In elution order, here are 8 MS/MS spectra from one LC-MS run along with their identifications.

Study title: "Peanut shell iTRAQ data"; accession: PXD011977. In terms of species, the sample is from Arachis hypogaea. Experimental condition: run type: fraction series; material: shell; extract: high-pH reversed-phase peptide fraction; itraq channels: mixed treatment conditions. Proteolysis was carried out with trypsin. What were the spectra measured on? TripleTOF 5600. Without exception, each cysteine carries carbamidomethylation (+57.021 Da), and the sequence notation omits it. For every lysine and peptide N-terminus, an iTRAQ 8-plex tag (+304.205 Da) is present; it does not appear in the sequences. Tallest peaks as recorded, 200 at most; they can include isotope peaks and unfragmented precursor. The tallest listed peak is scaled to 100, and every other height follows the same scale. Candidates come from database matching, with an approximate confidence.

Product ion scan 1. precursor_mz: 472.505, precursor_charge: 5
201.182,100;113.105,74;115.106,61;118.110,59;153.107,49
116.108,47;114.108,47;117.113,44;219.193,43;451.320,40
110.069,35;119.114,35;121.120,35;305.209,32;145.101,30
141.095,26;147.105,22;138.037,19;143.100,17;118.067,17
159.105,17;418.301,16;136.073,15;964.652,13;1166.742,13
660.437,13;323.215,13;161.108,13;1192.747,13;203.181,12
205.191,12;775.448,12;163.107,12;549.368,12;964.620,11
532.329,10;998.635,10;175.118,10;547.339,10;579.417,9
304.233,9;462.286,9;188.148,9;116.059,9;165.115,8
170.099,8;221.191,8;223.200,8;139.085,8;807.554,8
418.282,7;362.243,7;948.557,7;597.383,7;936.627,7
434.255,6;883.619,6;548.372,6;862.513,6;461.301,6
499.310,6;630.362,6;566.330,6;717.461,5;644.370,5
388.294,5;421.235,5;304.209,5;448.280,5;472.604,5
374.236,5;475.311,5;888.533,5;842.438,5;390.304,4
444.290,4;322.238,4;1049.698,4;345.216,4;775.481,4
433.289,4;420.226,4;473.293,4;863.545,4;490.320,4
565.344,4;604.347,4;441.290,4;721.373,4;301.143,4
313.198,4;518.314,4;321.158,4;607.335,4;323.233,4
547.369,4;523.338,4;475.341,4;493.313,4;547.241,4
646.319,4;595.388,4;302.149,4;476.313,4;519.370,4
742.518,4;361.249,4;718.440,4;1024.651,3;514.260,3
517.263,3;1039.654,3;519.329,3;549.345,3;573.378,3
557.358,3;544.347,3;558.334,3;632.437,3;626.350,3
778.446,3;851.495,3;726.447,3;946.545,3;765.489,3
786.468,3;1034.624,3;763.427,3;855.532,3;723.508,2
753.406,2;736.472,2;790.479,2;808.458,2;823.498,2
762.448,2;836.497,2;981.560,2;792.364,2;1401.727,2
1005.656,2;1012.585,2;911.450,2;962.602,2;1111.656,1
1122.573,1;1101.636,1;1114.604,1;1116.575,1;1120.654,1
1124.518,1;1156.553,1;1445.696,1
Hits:
* IGGKLDPADKK (0.90)
Peak labels:
y1	451.320
y2	883.619
y3	998.635
y5	1166.742
b1	418.301
b2	475.311
b4	964.652
b6	1192.747
y10-NH3^2+	962.602
a1	390.304
tag reporter	113.105
tag reporter	114.108
tag reporter	115.106
tag reporter	116.108
tag reporter	117.113
tag reporter	118.110
tag reporter	119.114
tag reporter	121.120

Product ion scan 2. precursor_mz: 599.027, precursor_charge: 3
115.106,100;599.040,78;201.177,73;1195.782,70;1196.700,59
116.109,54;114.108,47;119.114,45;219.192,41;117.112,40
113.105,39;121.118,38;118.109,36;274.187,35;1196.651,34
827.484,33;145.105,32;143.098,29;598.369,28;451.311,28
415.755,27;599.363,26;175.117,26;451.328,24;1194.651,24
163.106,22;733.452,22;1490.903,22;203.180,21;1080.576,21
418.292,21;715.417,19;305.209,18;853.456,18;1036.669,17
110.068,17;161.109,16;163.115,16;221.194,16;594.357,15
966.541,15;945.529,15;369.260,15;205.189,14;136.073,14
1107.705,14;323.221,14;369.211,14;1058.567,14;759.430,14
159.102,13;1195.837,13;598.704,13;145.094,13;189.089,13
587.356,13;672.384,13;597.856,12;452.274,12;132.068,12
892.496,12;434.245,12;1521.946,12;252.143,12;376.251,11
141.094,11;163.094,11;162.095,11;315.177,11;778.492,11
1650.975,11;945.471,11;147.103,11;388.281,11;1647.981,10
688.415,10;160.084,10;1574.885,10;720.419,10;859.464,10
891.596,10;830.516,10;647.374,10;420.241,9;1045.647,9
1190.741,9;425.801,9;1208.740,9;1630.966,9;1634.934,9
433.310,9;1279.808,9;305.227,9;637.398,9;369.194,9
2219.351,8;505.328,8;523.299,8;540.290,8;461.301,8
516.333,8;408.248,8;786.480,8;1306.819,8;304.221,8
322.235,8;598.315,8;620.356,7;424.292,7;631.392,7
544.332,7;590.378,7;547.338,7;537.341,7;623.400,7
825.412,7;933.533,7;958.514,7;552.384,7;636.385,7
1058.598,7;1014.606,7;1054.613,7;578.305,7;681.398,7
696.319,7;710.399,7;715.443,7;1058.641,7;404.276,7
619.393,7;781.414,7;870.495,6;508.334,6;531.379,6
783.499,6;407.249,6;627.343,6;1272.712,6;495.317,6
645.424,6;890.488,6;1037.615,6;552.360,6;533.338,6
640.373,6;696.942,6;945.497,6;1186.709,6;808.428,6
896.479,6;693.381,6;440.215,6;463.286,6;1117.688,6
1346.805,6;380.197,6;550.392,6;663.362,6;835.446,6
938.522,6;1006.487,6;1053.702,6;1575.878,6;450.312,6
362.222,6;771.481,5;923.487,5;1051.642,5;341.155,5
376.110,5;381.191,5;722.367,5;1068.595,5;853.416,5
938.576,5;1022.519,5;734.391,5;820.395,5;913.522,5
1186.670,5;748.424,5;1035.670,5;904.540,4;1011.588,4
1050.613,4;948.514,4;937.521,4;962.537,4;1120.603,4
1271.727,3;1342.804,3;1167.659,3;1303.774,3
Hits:
* KIGEATALEVR (0.90)
Peak labels:
y1	175.117
y2	274.187
y5	587.356
y7	759.430
y9	945.497
y10	1058.567
b1^2+	369.260
b2^2+	425.801
b4	1036.669
b5	1107.705
b6	1208.740
b7	1279.808
b8^2+	696.942
b6-H2O	1190.741
b7-H2O^2+	631.392
b8-NH3^2+	688.415
tag reporter	113.105
tag reporter	114.108
tag reporter	115.106
tag reporter	116.109
tag reporter	117.112
tag reporter	118.109
tag reporter	119.114
tag reporter	121.118

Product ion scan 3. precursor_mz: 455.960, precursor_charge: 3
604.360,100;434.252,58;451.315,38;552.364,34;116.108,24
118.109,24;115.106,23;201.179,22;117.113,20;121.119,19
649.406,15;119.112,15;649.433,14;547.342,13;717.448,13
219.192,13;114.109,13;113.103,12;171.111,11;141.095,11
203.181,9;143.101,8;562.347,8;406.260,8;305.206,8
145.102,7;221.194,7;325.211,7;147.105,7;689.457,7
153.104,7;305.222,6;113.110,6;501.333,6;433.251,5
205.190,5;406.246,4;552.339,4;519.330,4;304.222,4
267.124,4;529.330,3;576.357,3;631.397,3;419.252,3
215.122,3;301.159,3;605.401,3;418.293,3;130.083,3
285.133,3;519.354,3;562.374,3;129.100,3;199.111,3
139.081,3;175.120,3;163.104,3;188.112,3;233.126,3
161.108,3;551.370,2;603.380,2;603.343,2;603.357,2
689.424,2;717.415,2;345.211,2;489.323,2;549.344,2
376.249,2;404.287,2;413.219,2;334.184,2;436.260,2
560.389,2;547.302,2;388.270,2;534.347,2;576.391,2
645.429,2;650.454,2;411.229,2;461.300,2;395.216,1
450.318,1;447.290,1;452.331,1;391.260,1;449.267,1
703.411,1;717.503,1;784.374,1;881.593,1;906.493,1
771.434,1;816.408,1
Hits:
* ELGIPTK (0.85)
* EIGIPTK (0.10)
Peak labels (first sequence):
y1	451.315
y2	552.364
y3	649.406
y3^2+	325.211
b1	434.252
b2	547.342
b3	604.360
b4	717.448
y2-H2O	534.347
y3-H2O	631.397
b2-H2O	529.330
a1	406.260
a3	576.357
internal LG	171.111
tag reporter	113.103
tag reporter	113.110
tag reporter	114.109
tag reporter	115.106
tag reporter	116.108
tag reporter	117.113
tag reporter	118.109
tag reporter	119.112
tag reporter	121.119

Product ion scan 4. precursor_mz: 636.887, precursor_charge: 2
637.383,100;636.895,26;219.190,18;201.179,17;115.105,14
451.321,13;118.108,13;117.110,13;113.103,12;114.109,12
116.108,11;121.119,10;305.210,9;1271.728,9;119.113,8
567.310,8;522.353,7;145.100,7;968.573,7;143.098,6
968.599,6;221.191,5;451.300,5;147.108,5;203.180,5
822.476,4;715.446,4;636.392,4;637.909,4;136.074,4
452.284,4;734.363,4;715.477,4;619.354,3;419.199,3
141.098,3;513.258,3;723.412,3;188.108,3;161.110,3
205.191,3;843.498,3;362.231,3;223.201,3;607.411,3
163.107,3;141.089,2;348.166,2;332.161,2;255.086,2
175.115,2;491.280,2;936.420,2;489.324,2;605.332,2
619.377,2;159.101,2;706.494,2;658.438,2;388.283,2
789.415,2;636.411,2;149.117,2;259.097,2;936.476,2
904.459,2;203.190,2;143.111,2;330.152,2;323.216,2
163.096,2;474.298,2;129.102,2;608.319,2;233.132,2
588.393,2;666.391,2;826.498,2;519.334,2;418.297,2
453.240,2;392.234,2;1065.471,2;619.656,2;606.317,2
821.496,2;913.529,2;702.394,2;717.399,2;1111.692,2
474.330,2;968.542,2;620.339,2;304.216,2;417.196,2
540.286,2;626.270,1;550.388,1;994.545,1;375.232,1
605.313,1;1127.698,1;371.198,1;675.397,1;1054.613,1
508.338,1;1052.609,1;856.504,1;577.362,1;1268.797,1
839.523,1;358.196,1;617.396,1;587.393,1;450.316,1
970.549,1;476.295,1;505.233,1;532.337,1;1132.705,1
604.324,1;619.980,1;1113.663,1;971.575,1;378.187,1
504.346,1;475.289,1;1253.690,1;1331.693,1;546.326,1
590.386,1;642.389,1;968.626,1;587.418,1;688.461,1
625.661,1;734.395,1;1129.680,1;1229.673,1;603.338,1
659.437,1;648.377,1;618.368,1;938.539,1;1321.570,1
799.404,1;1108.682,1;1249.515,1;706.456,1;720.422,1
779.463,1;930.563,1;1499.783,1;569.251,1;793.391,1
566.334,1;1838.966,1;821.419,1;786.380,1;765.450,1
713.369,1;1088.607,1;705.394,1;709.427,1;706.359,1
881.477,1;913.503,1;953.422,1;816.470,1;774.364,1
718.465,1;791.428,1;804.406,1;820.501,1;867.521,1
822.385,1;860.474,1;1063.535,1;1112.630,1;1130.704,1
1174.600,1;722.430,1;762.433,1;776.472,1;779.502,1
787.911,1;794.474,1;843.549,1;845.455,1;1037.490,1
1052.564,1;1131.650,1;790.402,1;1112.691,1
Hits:
* FYALVTVR (0.90)
Peak labels:
y3	375.232
y4	474.298
y5	587.393
y6	658.438
y7	821.496
b1	452.284
imm(Y)	136.074
tag reporter	113.103
tag reporter	114.109
tag reporter	115.105
tag reporter	116.108
tag reporter	117.110
tag reporter	118.108
tag reporter	119.113
tag reporter	121.119
y6 M+1	659.437

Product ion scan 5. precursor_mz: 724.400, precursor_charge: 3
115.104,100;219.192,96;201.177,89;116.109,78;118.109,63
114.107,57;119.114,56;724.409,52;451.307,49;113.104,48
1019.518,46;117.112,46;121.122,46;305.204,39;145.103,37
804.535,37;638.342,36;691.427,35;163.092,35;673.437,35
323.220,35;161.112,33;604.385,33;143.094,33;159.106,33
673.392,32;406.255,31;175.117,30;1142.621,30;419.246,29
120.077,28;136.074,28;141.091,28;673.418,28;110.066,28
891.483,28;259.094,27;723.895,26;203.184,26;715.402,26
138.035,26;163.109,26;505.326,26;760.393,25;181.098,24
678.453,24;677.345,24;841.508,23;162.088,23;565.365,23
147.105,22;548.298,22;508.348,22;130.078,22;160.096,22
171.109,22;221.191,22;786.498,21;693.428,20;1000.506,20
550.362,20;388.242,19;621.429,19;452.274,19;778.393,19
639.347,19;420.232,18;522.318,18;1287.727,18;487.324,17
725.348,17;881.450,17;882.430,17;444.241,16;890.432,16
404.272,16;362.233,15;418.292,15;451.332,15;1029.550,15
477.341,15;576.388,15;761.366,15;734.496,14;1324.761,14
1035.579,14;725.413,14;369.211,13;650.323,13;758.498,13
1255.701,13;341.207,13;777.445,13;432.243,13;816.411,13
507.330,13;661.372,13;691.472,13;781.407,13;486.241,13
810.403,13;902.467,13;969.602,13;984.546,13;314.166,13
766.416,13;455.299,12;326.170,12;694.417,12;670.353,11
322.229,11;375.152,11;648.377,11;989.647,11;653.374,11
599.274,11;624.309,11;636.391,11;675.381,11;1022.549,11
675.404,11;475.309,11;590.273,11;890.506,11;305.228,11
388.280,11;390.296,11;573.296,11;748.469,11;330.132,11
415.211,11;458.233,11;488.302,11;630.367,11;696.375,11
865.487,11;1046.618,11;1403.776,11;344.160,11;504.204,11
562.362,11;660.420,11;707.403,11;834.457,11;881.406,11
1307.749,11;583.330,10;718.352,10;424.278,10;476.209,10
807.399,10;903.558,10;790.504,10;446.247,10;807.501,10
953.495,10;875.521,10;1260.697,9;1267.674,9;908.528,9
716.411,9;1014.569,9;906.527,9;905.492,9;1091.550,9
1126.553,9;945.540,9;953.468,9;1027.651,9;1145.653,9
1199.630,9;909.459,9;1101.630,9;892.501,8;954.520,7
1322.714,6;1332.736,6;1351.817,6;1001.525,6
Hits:
* NEETLQPTIYLNK (0.90)
Peak labels:
y2	565.365
y3	678.453
y4	841.508
b2	548.298
b3	677.345
b4	778.393
b5	891.483
b6	1019.518
b4-H2O	760.393
b4-NH3	761.366
b6-H2O	1001.525
b8-H2O	1199.630
imm(Y)	136.074
tag reporter	113.104
tag reporter	114.107
tag reporter	115.104
tag reporter	116.109
tag reporter	117.112
tag reporter	118.109
tag reporter	119.114
tag reporter	121.122

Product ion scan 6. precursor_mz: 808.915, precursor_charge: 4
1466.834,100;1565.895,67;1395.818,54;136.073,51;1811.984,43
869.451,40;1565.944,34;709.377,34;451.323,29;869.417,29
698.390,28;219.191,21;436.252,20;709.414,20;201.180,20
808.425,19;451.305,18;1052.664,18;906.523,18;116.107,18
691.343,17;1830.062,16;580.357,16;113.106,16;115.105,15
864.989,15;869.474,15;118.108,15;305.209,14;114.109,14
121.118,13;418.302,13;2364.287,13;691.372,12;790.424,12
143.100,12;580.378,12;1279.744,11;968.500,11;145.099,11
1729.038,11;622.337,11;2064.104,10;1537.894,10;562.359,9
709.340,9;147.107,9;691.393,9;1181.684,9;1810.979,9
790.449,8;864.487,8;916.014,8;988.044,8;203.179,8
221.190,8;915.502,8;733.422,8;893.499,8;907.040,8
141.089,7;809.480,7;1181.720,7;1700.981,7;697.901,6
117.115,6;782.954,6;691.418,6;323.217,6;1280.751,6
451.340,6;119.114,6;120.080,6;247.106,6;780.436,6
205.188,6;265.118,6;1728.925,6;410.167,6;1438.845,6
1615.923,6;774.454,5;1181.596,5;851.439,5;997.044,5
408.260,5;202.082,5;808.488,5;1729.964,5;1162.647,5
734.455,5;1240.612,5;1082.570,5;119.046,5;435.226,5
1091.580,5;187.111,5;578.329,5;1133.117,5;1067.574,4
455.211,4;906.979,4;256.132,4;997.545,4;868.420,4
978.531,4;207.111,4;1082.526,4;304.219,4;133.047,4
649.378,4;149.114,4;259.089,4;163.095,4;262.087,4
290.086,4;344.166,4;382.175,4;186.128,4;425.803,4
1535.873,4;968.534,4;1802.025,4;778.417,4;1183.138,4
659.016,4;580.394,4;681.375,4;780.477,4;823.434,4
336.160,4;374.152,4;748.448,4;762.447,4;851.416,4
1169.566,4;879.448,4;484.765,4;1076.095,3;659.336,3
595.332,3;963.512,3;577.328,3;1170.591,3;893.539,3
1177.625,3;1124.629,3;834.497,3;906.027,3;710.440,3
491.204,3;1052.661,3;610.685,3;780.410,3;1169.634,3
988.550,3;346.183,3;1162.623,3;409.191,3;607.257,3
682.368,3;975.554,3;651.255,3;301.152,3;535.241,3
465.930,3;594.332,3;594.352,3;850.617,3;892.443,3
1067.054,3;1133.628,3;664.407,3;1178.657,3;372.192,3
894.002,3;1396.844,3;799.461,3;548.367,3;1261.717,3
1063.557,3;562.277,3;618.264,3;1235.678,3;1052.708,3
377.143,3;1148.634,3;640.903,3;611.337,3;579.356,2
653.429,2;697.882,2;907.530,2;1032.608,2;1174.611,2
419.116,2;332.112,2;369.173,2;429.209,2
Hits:
* LKSDEVDAVYTYASNVCEEK (0.99)
Peak labels:
y1	451.323
y2	580.357
y3	709.414
y4	869.451
y4^2+	435.226
y5	968.500
y5^2+	484.765
y6	1082.526
y7	1169.566
y8	1240.612
b1	418.302
b2^2+	425.803
b4	1052.664
b5	1181.684
b7	1395.818
b7^2+	698.390
b8	1466.834
b9	1565.895
b10^2+	864.989
b11^2+	915.502
b12^2+	997.044
b13	2064.104
b14^2+	1076.095
b15^2+	1133.117
b16	2364.287
y2-H2O	562.359
y3-H2O	691.393
y4-H2O	851.439
b9-H2O^2+	774.454
b11-H2O	1811.984
b11-H2O^2+	906.523
b11-NH3^2+	906.979
b12-H2O^2+	988.044
b14-H2O^2+	1067.054
b14-NH3^2+	1067.574
a8	1438.845
internal SN	202.082
internal YT-H2O	247.106
internal YT	265.118
internal SNV	301.152
internal SDE	332.112
internal ASNV	372.192
internal NVC	374.152
imm(Y)	136.073
tag reporter	113.106
tag reporter	114.109
tag reporter	115.105
tag reporter	116.107
tag reporter	117.115
tag reporter	118.108
tag reporter	119.114
tag reporter	121.118
b12-H2O^2+ M+1	988.550
b12^2+ M+1	997.545
b15^2+ M+1	1133.628

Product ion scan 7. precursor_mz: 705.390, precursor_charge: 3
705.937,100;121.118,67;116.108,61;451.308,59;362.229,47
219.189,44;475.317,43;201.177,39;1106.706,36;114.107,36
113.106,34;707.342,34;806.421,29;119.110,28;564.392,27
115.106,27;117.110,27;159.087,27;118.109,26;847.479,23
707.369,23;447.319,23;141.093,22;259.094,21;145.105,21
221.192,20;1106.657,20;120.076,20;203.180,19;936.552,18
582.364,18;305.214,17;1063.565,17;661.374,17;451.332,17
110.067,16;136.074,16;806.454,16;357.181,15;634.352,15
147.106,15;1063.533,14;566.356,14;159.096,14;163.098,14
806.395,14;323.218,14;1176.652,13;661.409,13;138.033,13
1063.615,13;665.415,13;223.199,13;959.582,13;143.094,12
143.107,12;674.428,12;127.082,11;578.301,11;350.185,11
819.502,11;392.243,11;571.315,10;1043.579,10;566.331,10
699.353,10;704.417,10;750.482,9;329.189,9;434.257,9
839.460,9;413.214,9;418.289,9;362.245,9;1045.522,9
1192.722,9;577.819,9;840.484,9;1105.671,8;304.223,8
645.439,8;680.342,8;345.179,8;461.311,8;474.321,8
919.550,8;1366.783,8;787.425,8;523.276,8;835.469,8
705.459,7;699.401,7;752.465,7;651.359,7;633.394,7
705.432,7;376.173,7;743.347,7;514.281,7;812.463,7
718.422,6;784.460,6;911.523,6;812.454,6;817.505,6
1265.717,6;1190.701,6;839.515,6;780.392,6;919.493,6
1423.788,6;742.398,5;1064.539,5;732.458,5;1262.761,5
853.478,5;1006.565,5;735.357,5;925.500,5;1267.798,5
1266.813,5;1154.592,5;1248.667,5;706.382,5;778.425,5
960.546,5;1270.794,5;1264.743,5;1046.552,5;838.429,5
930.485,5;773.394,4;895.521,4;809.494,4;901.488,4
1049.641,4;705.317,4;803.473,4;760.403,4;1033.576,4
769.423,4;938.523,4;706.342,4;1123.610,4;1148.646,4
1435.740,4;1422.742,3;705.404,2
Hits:
* SEGEVLSGLVSSVDK (0.90)
Peak labels:
y2	566.356
y3	665.415
b1	392.243
b3	578.301
b4	707.342
b5	806.421
b6	919.493
b8	1063.565
b9	1176.652
y14-NH3^2+	853.478
b6-H2O	901.488
a5	778.425
a9	1148.646
precursor-H2O^3+	699.401
precursor^3+	705.404
whole tag	305.214
tag reporter	113.106
tag reporter	114.107
tag reporter	115.106
tag reporter	116.108
tag reporter	117.110
tag reporter	118.109
tag reporter	119.110
tag reporter	121.118

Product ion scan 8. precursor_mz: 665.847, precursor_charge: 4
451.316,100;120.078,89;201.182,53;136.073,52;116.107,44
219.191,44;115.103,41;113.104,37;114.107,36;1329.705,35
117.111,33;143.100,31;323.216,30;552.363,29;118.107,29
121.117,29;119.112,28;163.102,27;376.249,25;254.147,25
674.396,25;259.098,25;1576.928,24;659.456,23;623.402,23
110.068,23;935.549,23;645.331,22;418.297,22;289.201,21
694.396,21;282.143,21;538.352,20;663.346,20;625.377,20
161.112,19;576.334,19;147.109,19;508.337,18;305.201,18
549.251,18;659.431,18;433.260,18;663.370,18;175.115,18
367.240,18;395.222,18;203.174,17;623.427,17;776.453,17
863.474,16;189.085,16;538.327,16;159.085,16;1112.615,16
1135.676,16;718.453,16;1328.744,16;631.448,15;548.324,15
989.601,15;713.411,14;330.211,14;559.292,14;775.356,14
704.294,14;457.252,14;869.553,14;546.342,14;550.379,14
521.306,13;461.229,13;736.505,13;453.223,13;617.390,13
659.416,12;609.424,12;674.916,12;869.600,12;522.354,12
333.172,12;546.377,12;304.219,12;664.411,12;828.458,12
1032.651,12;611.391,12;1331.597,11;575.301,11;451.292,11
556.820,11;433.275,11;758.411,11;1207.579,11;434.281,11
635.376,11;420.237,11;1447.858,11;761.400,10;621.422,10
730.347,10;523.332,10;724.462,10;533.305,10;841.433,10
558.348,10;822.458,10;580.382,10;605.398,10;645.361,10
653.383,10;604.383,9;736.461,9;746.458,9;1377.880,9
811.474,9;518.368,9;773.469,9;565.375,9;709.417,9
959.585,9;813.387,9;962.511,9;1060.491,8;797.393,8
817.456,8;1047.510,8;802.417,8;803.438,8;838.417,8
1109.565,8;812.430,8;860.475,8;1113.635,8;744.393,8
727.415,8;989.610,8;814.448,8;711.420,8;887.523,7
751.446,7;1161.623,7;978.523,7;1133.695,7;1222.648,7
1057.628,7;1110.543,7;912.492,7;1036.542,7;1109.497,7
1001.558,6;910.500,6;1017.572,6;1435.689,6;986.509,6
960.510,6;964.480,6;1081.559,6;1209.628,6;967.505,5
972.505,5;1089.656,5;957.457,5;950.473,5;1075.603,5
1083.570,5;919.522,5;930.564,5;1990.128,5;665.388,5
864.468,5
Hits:
* AAESISDGDGIDIPGFSSVSK (0.99)
Peak labels:
y1	451.316
y2	538.352
y4	724.462
y5	811.474
y8	1112.615
y8^2+	556.820
y11^2+	727.415
b1	376.249
b3	576.334
b4	663.370
b5	776.453
b6	863.474
b7	978.523
b10	1207.579
b12	1435.689
b4-H2O	645.361
b7-H2O	960.510
a3	548.324
tag reporter	113.104
tag reporter	114.107
tag reporter	115.103
tag reporter	116.107
tag reporter	117.111
tag reporter	118.107
tag reporter	119.112
tag reporter	121.117